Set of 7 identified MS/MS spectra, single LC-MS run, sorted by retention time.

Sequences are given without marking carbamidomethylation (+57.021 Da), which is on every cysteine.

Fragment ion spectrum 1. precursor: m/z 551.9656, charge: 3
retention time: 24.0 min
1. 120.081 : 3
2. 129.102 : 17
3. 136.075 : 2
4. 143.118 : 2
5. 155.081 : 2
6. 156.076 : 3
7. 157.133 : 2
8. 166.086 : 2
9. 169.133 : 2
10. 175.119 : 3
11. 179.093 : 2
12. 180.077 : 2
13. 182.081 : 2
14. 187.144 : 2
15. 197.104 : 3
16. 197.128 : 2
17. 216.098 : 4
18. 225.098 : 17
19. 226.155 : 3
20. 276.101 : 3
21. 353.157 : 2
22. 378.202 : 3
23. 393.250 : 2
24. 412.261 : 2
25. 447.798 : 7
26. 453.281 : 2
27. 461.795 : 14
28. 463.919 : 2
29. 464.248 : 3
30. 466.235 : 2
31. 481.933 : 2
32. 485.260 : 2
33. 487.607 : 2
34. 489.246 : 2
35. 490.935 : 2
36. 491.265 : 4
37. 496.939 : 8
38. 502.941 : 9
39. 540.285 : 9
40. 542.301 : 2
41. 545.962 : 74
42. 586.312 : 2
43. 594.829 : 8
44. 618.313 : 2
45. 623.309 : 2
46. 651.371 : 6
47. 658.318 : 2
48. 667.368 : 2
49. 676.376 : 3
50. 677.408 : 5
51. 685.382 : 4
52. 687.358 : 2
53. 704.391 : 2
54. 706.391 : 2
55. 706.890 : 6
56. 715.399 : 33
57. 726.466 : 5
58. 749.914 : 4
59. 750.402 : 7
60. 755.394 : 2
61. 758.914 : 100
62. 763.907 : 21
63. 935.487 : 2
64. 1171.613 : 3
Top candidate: HSQIPREEQRKVF
Estimated confidence: firm, 99%
Other candidates: none in contention
PTMs: none | Calculated monoisotopic mass: 1652.8747 Da | Mass error: +0.2 ppm | Species: Homo sapiens | Stretches of unproven order: P5-R6, Q9-R10, K11-V12
Fragment ions:
1. 120.081 : 3 (F immonium)
2. 129.102 : 17 (?)
3. 136.075 : 2 (?)
4. 143.118 : 2 (?)
5. 155.081 : 2 (?)
6. 156.076 : 3 (?)
7. 157.133 : 2 (?)
8. 166.086 : 2 (y1)
9. 169.133 : 2 (?)
10. 175.119 : 3 (?)
11. 179.093 : 2 (?)
12. 180.077 : 2 (?)
13. 182.081 : 2 (?)
14. 187.144 : 2 (?)
15. 197.104 : 3 (a2)
16. 197.128 : 2 (y3²⁺)
17. 216.098 : 4 (int SQ)
18. 225.098 : 17 (b2)
19. 226.155 : 3 (?)
20. 276.101 : 3 (?)
21. 353.157 : 2 (b3)
22. 378.202 : 3 (?)
23. 393.250 : 2 (y3)
24. 412.261 : 2 (?)
25. 447.798 : 7 (?)
26. 453.281 : 2 (?)
27. 461.795 : 14 (?)
28. 463.919 : 2 (?)
29. 464.248 : 3 (?)
30. 466.235 : 2 (?)
31. 481.933 : 2 (?)
32. 485.260 : 2 (?)
33. 487.607 : 2 (?)
34. 489.246 : 2 (b8²⁺)
35. 490.935 : 2 (?)
36. 491.265 : 4 (?)
37. 496.939 : 8 (?)
38. 502.941 : 9 (?)
39. 540.285 : 9 (?)
40. 542.301 : 2 (int EQRK)
41. 545.962 : 74 (p-H2O³⁺)
42. 586.312 : 2 (y9-NH3²⁺)
43. 594.829 : 8 (y9²⁺)
44. 618.313 : 2 (?)
45. 623.309 : 2 (?)
46. 651.371 : 6 (y10²⁺)
47. 658.318 : 2 (?)
48. 667.368 : 2 (?)
49. 676.376 : 3 (?)
50. 677.408 : 5 (y5)
51. 685.382 : 4 (?)
52. 687.358 : 2 (?)
53. 704.391 : 2 (?)
54. 706.391 : 2 (y11-H2O²⁺)
55. 706.890 : 6 (y11-NH3²⁺)
56. 715.399 : 33 (y11²⁺)
57. 726.466 : 5 (?)
58. 749.914 : 4 (y12-H2O²⁺)
59. 750.402 : 7 (y12-NH3²⁺)
60. 755.394 : 2 (?)
61. 758.914 : 100 (y12²⁺)
62. 763.907 : 21 (?)
63. 935.487 : 2 (y7)
64. 1171.613 : 3 (y9-NH3)

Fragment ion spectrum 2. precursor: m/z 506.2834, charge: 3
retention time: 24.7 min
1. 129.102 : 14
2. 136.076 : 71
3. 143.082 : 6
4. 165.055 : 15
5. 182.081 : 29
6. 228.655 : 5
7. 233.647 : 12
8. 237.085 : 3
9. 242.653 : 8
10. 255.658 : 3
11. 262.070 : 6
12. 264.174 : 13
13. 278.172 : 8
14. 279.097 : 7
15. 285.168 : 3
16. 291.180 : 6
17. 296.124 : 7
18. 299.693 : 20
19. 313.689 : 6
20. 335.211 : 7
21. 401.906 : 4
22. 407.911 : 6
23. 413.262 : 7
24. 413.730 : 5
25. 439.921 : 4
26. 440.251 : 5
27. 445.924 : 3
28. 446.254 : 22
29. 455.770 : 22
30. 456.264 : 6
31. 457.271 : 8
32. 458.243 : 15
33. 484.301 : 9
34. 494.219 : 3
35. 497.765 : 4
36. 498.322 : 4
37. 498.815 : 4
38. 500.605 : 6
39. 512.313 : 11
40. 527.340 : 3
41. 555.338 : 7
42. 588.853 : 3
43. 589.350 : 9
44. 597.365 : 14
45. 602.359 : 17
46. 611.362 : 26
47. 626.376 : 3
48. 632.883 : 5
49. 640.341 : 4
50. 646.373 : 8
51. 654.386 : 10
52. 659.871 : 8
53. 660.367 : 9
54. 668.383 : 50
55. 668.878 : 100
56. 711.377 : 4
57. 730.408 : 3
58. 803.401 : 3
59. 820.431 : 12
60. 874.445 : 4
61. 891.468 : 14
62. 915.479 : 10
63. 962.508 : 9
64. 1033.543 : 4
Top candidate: RQKAAAAGRIPTNY
Estimated confidence: firm, 99%
Other candidates: none in contention
PTMs: none | Calculated monoisotopic mass: 1515.8270 Da | Mass error: +0.9 ppm | Species: Homo sapiens | Stretches of unproven order: R1-Q2, G8-R9, P11-T12
Fragment ions:
1. 129.102 : 14 (?)
2. 136.076 : 71 (Y immonium)
3. 143.082 : 6 (int AA)
4. 165.055 : 15 (?)
5. 182.081 : 29 (y1)
6. 228.655 : 5 (?)
7. 233.647 : 12 (b4-H2O²⁺)
8. 237.085 : 3 (?)
9. 242.653 : 8 (b4²⁺)
10. 255.658 : 3 (?)
11. 262.070 : 6 (?)
12. 264.174 : 13 (?)
13. 278.172 : 8 (b5²⁺)
14. 279.097 : 7 (y2-NH3)
15. 285.168 : 3 (b2)
16. 291.180 : 6 (?)
17. 296.124 : 7 (y2)
18. 299.693 : 20 (?)
19. 313.689 : 6 (b6²⁺)
20. 335.211 : 7 (?)
21. 401.906 : 4 (?)
22. 407.911 : 6 (?)
23. 413.262 : 7 (b3)
24. 413.730 : 5 (?)
25. 439.921 : 4 (?)
26. 440.251 : 5 (?)
27. 445.924 : 3 (?)
28. 446.254 : 22 (?)
29. 455.770 : 22 (b9²⁺)
30. 456.264 : 6 (?)
31. 457.271 : 8 (?)
32. 458.243 : 15 (?)
33. 484.301 : 9 (b4)
34. 494.219 : 3 (?)
35. 497.765 : 4 (?)
36. 498.322 : 4 (?)
37. 498.815 : 4 (?)
38. 500.605 : 6 (p-NH3³⁺)
39. 512.313 : 11 (b10²⁺)
40. 527.340 : 3 (a5)
41. 555.338 : 7 (b5)
42. 588.853 : 3 (?)
43. 589.350 : 9 (?)
44. 597.365 : 14 (?)
45. 602.359 : 17 (b12-H2O²⁺)
46. 611.362 : 26 (b12²⁺)
47. 626.376 : 3 (b6)
48. 632.883 : 5 (?)
49. 640.341 : 4 (?)
50. 646.373 : 8 (?)
51. 654.386 : 10 (?)
52. 659.871 : 8 (b13-NH3²⁺)
53. 660.367 : 9 (b13-NH3²⁺ M+1)
54. 668.383 : 50 (b13²⁺)
55. 668.878 : 100 (?)
56. 711.377 : 4 (?)
57. 730.408 : 3 (?)
58. 803.401 : 3 (y7-NH3)
59. 820.431 : 12 (y7)
60. 874.445 : 4 (y8-NH3)
61. 891.468 : 14 (y8)
62. 915.479 : 10 (?)
63. 962.508 : 9 (y9)
64. 1033.543 : 4 (y10)

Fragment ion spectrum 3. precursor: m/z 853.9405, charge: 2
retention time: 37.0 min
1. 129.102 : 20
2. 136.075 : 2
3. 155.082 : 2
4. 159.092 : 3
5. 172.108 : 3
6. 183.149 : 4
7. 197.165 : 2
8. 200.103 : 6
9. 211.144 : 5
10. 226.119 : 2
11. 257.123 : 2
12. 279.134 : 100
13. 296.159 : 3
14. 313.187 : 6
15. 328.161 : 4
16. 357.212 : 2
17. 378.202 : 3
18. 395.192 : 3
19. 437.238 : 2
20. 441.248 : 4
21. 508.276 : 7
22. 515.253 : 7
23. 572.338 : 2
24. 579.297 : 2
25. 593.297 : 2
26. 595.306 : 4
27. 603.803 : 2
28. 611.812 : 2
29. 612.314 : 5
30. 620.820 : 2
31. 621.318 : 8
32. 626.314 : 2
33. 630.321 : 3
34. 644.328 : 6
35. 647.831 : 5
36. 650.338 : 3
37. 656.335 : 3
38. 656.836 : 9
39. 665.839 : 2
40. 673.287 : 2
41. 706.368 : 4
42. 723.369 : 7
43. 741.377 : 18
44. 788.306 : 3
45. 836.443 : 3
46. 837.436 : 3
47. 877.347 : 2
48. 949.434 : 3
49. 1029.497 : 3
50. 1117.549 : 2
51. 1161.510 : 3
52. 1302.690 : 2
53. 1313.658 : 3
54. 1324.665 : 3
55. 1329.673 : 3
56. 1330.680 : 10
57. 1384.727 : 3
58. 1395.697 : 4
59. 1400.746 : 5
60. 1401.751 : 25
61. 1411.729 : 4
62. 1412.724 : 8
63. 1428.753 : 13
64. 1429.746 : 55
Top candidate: QALASTVNRDTTAVPY
Estimated confidence: good, 90%
Other candidates: none in contention
PTMs: none | Calculated monoisotopic mass: 1705.8635 Da | Mass error: +1.7 ppm | Species: Homo sapiens | Stretches of unproven order: Q1-A2, A4-T11, T12-A13, P15-Y16
Fragment ions:
1. 129.102 : 20 (?)
2. 136.075 : 2 (Y immonium)
3. 155.082 : 2 (?)
4. 159.092 : 3 (?)
5. 172.108 : 3 (a2)
6. 183.149 : 4 (?)
7. 197.165 : 2 (?)
8. 200.103 : 6 (b2)
9. 211.144 : 5 (?)
10. 226.119 : 2 (?)
11. 257.123 : 2 (?)
12. 279.134 : 100 (y2)
13. 296.159 : 3 (b3-NH3)
14. 313.187 : 6 (b3)
15. 328.161 : 4 (?)
16. 357.212 : 2 (?)
17. 378.202 : 3 (y3)
18. 395.192 : 3 (?)
19. 437.238 : 2 (?)
20. 441.248 : 4 (?)
21. 508.276 : 7 (?)
22. 515.253 : 7 (?)
23. 572.338 : 2 (?)
24. 579.297 : 2 (b11²⁺)
25. 593.297 : 2 (?)
26. 595.306 : 4 (?)
27. 603.803 : 2 (?)
28. 611.812 : 2 (?)
29. 612.314 : 5 (?)
30. 620.820 : 2 (b12-H2O²⁺)
31. 621.318 : 8 (?)
32. 626.314 : 2 (?)
33. 630.321 : 3 (?)
34. 644.328 : 6 (?)
35. 647.831 : 5 (?)
36. 650.338 : 3 (?)
37. 656.335 : 3 (b13-H2O²⁺)
38. 656.836 : 9 (?)
39. 665.839 : 2 (?)
40. 673.287 : 2 (?)
41. 706.368 : 4 (b14-NH3²⁺)
42. 723.369 : 7 (?)
43. 741.377 : 18 (?)
44. 788.306 : 3 (?)
45. 836.443 : 3 (?)
46. 837.436 : 3 (?)
47. 877.347 : 2 (?)
48. 949.434 : 3 (?)
49. 1029.497 : 3 (?)
50. 1117.549 : 2 (?)
51. 1161.510 : 3 (?)
52. 1302.690 : 2 (?)
53. 1313.658 : 3 (?)
54. 1324.665 : 3 (?)
55. 1329.673 : 3 (b13)
56. 1330.680 : 10 (?)
57. 1384.727 : 3 (?)
58. 1395.697 : 4 (?)
59. 1400.746 : 5 (a14)
60. 1401.751 : 25 (?)
61. 1411.729 : 4 (b14-NH3)
62. 1412.724 : 8 (?)
63. 1428.753 : 13 (b14)
64. 1429.746 : 55 (?)

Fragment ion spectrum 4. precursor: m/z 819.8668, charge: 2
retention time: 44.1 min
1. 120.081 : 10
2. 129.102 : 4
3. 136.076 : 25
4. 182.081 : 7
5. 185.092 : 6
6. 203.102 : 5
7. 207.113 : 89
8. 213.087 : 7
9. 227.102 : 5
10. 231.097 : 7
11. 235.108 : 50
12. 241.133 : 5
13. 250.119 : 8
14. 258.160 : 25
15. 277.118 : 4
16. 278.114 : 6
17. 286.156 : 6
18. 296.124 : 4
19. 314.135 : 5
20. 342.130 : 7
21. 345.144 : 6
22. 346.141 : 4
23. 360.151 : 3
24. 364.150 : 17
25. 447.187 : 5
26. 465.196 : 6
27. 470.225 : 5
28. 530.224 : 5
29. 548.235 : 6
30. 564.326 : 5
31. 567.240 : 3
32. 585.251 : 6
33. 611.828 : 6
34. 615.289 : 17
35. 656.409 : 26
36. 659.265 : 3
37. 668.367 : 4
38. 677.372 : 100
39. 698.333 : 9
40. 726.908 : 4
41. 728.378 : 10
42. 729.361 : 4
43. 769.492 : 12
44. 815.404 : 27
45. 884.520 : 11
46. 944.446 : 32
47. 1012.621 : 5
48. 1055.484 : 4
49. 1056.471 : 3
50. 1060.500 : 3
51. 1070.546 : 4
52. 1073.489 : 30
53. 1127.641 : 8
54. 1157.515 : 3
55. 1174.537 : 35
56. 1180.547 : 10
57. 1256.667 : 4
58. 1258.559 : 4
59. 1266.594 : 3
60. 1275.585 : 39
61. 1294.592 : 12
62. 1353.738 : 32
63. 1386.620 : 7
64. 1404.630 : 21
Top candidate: SFETTEESLRNYY
Estimated confidence: firm, 99%
Other candidates: none in contention
PTMs: none | Calculated monoisotopic mass: 1637.7209 Da | Mass error: -1.1 ppm | Species: Homo sapiens | Stretches of unproven order: S1-F2
Fragment ions:
1. 120.081 : 10 (F immonium)
2. 129.102 : 4 (?)
3. 136.076 : 25 (Y immonium)
4. 182.081 : 7 (y1)
5. 185.092 : 6 (int TT-H2O)
6. 203.102 : 5 (int TT)
7. 207.113 : 89 (a2)
8. 213.087 : 7 (int ET-H2O)
9. 227.102 : 5 (?)
10. 231.097 : 7 (int ET)
11. 235.108 : 50 (b2)
12. 241.133 : 5 (?)
13. 250.119 : 8 (int NY-CO)
14. 258.160 : 25 (?)
15. 277.118 : 4 (int FE)
16. 278.114 : 6 (int NY)
17. 286.156 : 6 (?)
18. 296.124 : 4 (?)
19. 314.135 : 5 (?)
20. 342.130 : 7 (?)
21. 345.144 : 6 (y2)
22. 346.141 : 4 (b3-H2O)
23. 360.151 : 3 (?)
24. 364.150 : 17 (b3)
25. 447.187 : 5 (b4-H2O)
26. 465.196 : 6 (b4)
27. 470.225 : 5 (?)
28. 530.224 : 5 (?)
29. 548.235 : 6 (b5-H2O)
30. 564.326 : 5 (?)
31. 567.240 : 3 (?)
32. 585.251 : 6 (?)
33. 611.828 : 6 (?)
34. 615.289 : 17 (y4)
35. 656.409 : 26 (?)
36. 659.265 : 3 (?)
37. 668.367 : 4 (?)
38. 677.372 : 100 (?)
39. 698.333 : 9 (?)
40. 726.908 : 4 (?)
41. 728.378 : 10 (y5)
42. 729.361 : 4 (?)
43. 769.492 : 12 (?)
44. 815.404 : 27 (y6)
45. 884.520 : 11 (?)
46. 944.446 : 32 (y7)
47. 1012.621 : 5 (?)
48. 1055.484 : 4 (y8-H2O)
49. 1056.471 : 3 (y8-NH3)
50. 1060.500 : 3 (?)
51. 1070.546 : 4 (?)
52. 1073.489 : 30 (y8)
53. 1127.641 : 8 (?)
54. 1157.515 : 3 (y9-NH3)
55. 1174.537 : 35 (y9)
56. 1180.547 : 10 (b10)
57. 1256.667 : 4 (?)
58. 1258.559 : 4 (y10-NH3)
59. 1266.594 : 3 (a11)
60. 1275.585 : 39 (y10)
61. 1294.592 : 12 (b11)
62. 1353.738 : 32 (?)
63. 1386.620 : 7 (y11-H2O)
64. 1404.630 : 21 (y11)
Probably mixed in: WVPEDKDIPARVTL [z=2] - b2 286.156, y6 656.409, y7 769.492, y8 884.520, y9 1012.621, y10 1127.641, y12 1353.738

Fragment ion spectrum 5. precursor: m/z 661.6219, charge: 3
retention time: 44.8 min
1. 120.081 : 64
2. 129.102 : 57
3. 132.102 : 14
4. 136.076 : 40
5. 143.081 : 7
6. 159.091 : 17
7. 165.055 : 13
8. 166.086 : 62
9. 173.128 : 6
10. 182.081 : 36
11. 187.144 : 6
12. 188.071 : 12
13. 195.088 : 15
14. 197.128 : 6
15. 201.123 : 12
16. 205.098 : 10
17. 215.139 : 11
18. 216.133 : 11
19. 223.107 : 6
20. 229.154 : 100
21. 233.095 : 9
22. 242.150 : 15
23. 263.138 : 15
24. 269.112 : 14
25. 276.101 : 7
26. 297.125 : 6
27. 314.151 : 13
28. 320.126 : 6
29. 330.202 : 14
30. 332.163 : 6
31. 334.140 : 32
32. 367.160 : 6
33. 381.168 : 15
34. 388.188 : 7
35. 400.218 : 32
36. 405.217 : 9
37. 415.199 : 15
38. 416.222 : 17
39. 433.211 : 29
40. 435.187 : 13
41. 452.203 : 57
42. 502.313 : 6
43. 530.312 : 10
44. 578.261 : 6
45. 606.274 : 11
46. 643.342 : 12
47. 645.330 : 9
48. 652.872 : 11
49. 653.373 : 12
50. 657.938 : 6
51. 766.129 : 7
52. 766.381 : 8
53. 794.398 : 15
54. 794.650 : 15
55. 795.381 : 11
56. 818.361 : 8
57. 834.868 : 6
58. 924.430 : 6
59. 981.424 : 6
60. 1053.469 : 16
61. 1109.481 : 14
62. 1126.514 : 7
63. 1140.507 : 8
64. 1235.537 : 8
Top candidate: HGWAPGPDYQKSSMGSMF
Estimated confidence: firm, 99%
Other candidates: none in contention
PTMs: none | Calculated monoisotopic mass: 1981.8451 Da | Mass error: -0.6 ppm | Species: Homo sapiens | Stretches of unproven order: H1-G2, P5-G6, P7-D8, K11-S16
Fragment ions:
1. 120.081 : 64 (F immonium)
2. 129.102 : 57 (?)
3. 132.102 : 14 (?)
4. 136.076 : 40 (Y immonium)
5. 143.081 : 7 (?)
6. 159.091 : 17 (W immonium)
7. 165.055 : 13 (?)
8. 166.086 : 62 (y1)
9. 173.128 : 6 (?)
10. 182.081 : 36 (b3-H2O²⁺)
11. 187.144 : 6 (?)
12. 188.071 : 12 (?)
13. 195.088 : 15 (b2)
14. 197.128 : 6 (?)
15. 201.123 : 12 (?)
16. 205.098 : 10 (?)
17. 215.139 : 11 (?)
18. 216.133 : 11 (?)
19. 223.107 : 6 (?)
20. 229.154 : 100 (?)
21. 233.095 : 9 (?)
22. 242.150 : 15 (?)
23. 263.138 : 15 (?)
24. 269.112 : 14 (?)
25. 276.101 : 7 (int SMG)
26. 297.125 : 6 (y2)
27. 314.151 : 13 (?)
28. 320.126 : 6 (?)
29. 330.202 : 14 (?)
30. 332.163 : 6 (?)
31. 334.140 : 32 (?)
32. 367.160 : 6 (int PGPD)
33. 381.168 : 15 (b3)
34. 388.188 : 7 (?)
35. 400.218 : 32 (?)
36. 405.217 : 9 (?)
37. 415.199 : 15 (?)
38. 416.222 : 17 (?)
39. 433.211 : 29 (?)
40. 435.187 : 13 (?)
41. 452.203 : 57 (b4)
42. 502.313 : 6 (?)
43. 530.312 : 10 (?)
44. 578.261 : 6 (?)
45. 606.274 : 11 (b6)
46. 643.342 : 12 (?)
47. 645.330 : 9 (?)
48. 652.872 : 11 (?)
49. 653.373 : 12 (?)
50. 657.938 : 6 (?)
51. 766.129 : 7 (?)
52. 766.381 : 8 (?)
53. 794.398 : 15 (?)
54. 794.650 : 15 (?)
55. 795.381 : 11 (?)
56. 818.361 : 8 (b8)
57. 834.868 : 6 (b16-H2O²⁺)
58. 924.430 : 6 (?)
59. 981.424 : 6 (b9)
60. 1053.469 : 16 (?)
61. 1109.481 : 14 (b10)
62. 1126.514 : 7 (?)
63. 1140.507 : 8 (?)
64. 1235.537 : 8 (?)

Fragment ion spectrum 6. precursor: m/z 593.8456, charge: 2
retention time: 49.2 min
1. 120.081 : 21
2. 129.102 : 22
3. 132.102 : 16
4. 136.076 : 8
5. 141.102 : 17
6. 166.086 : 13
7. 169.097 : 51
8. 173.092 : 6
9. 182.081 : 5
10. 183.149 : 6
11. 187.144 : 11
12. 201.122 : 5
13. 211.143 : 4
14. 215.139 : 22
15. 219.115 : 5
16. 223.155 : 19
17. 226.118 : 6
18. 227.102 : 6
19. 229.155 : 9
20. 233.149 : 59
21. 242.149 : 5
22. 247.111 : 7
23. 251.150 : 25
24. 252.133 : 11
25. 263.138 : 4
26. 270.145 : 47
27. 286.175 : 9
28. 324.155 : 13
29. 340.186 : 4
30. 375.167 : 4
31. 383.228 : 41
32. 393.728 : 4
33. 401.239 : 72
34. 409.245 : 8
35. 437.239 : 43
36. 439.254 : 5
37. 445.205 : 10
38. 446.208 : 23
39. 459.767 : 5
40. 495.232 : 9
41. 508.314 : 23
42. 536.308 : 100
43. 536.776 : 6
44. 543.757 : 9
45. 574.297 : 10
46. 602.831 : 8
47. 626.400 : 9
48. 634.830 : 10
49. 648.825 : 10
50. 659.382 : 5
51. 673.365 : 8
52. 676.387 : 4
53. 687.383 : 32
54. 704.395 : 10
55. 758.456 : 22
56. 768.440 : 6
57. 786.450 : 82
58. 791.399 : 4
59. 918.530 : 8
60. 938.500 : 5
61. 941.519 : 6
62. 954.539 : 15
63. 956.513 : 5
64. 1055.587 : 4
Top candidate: HLPPEIVPATL
Estimated confidence: firm, 99%
Other candidates: none in contention
PTMs: none | Calculated monoisotopic mass: 1185.6758 Da | Mass error: +0.7 ppm | Stretches of unproven order: H1-L2, P3-E5, P8-A9
Fragment ions:
1. 120.081 : 21 (?)
2. 129.102 : 22 (?)
3. 132.102 : 16 (y1)
4. 136.076 : 8 (?)
5. 141.102 : 17 (?)
6. 166.086 : 13 (?)
7. 169.097 : 51 (?)
8. 173.092 : 6 (?)
9. 182.081 : 5 (?)
10. 183.149 : 6 (?)
11. 187.144 : 11 (?)
12. 201.122 : 5 (?)
13. 211.143 : 4 (?)
14. 215.139 : 22 (y2-H2O)
15. 219.115 : 5 (?)
16. 223.155 : 19 (a2)
17. 226.118 : 6 (?)
18. 227.102 : 6 (?)
19. 229.155 : 9 (?)
20. 233.149 : 59 (y2)
21. 242.149 : 5 (?)
22. 247.111 : 7 (?)
23. 251.150 : 25 (b2)
24. 252.133 : 11 (int PAT-H2O)
25. 263.138 : 4 (?)
26. 270.145 : 47 (int PAT)
27. 286.175 : 9 (y3-H2O)
28. 324.155 : 13 (int PPE)
29. 340.186 : 4 (int PEI)
30. 375.167 : 4 (?)
31. 383.228 : 41 (y4-H2O)
32. 393.728 : 4 (b7²⁺)
33. 401.239 : 72 (y4)
34. 409.245 : 8 (?)
35. 437.239 : 43 (int LPPE)
36. 439.254 : 5 (int PEIV)
37. 445.205 : 10 (?)
38. 446.208 : 23 (?)
39. 459.767 : 5 (?)
40. 495.232 : 9 (?)
41. 508.314 : 23 (?)
42. 536.308 : 100 (int PPEIV)
43. 536.776 : 6 (?)
44. 543.757 : 9 (?)
45. 574.297 : 10 (b5)
46. 602.831 : 8 (?)
47. 626.400 : 9 (?)
48. 634.830 : 10 (?)
49. 648.825 : 10 (?)
50. 659.382 : 5 (a6)
51. 673.365 : 8 (?)
52. 676.387 : 4 (?)
53. 687.383 : 32 (b6)
54. 704.395 : 10 (?)
55. 758.456 : 22 (a7)
56. 768.440 : 6 (b7-H2O)
57. 786.450 : 82 (b7)
58. 791.399 : 4 (?)
59. 918.530 : 8 (y9-H2O)
60. 938.500 : 5 (?)
61. 941.519 : 6 (?)
62. 954.539 : 15 (b9)
63. 956.513 : 5 (?)
64. 1055.587 : 4 (b10)

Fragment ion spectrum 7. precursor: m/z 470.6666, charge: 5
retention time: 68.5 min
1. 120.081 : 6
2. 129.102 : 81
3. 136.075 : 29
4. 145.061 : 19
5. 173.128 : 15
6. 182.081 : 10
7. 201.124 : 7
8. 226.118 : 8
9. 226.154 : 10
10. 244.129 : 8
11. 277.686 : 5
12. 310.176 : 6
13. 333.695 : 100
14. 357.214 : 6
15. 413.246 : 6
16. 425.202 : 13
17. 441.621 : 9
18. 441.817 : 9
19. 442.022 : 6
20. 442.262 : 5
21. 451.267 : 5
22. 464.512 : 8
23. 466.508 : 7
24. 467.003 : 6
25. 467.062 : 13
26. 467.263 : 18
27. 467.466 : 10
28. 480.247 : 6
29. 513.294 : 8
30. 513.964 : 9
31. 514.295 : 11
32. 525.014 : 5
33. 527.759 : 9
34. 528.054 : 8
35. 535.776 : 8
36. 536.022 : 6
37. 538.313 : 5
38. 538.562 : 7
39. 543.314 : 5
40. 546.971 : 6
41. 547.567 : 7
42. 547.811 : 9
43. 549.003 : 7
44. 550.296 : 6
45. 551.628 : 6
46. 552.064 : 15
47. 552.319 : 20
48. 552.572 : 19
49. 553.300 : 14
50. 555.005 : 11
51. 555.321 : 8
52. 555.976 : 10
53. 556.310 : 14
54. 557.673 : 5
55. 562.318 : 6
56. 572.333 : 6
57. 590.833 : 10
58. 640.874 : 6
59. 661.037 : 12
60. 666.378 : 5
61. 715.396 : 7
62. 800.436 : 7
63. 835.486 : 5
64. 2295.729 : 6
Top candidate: GSPKVTKDGVTVAKSIDLKDKY
Estimated confidence: good, 90%
Other candidates: none in contention
PTMs: none | Calculated monoisotopic mass: 2348.2951 Da | Mass error: +0.6 ppm | Species: Homo sapiens | Stretches of unproven order: G1-S2, P3-V12, A13-D17
Fragment ions:
1. 120.081 : 6 (?)
2. 129.102 : 81 (?)
3. 136.075 : 29 (Y immonium)
4. 145.061 : 19 (b2)
5. 173.128 : 15 (?)
6. 182.081 : 10 (y1)
7. 201.124 : 7 (?)
8. 226.118 : 8 (?)
9. 226.154 : 10 (?)
10. 244.129 : 8 (?)
11. 277.686 : 5 (?)
12. 310.176 : 6 (y2)
13. 333.695 : 100 (y5²⁺)
14. 357.214 : 6 (int DLK)
15. 413.246 : 6 (?)
16. 425.202 : 13 (y3)
17. 441.621 : 9 (?)
18. 441.817 : 9 (?)
19. 442.022 : 6 (?)
20. 442.262 : 5 (?)
21. 451.267 : 5 (b5-H2O)
22. 464.512 : 8 (?)
23. 466.508 : 7 (?)
24. 467.003 : 6 (?)
25. 467.062 : 13 (p-H2O⁵⁺)
26. 467.263 : 18 (p-NH3⁵⁺)
27. 467.466 : 10 (p-NH3⁵⁺ M+1)
28. 480.247 : 6 (?)
29. 513.294 : 8 (?)
30. 513.964 : 9 (?)
31. 514.295 : 11 (?)
32. 525.014 : 5 (?)
33. 527.759 : 9 (?)
34. 528.054 : 8 (?)
35. 535.776 : 8 (?)
36. 536.022 : 6 (?)
37. 538.313 : 5 (?)
38. 538.562 : 7 (?)
39. 543.314 : 5 (?)
40. 546.971 : 6 (?)
41. 547.567 : 7 (?)
42. 547.811 : 9 (?)
43. 549.003 : 7 (?)
44. 550.296 : 6 (?)
45. 551.628 : 6 (?)
46. 552.064 : 15 (?)
47. 552.319 : 20 (b6-H2O)
48. 552.572 : 19 (?)
49. 553.300 : 14 (y4)
50. 555.005 : 11 (?)
51. 555.321 : 8 (?)
52. 555.976 : 10 (?)
53. 556.310 : 14 (?)
54. 557.673 : 5 (?)
55. 562.318 : 6 (?)
56. 572.333 : 6 (?)
57. 590.833 : 10 (y10²⁺)
58. 640.874 : 6 (?)
59. 661.037 : 12 (?)
60. 666.378 : 5 (y5)
61. 715.396 : 7 (?)
62. 800.436 : 7 (?)
63. 835.486 : 5 (?)
64. 2295.729 : 6 (?)

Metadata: Biological source: Homo sapiens. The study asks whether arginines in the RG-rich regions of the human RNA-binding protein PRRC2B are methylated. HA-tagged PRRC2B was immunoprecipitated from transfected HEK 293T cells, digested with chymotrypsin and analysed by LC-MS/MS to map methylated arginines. Sample conditions: strain: HEK 293T; extract: chymotrypsin digest. The proteins had been digested by chymotrypsin. Fragmentation: HCD; instrument: Q Exactive.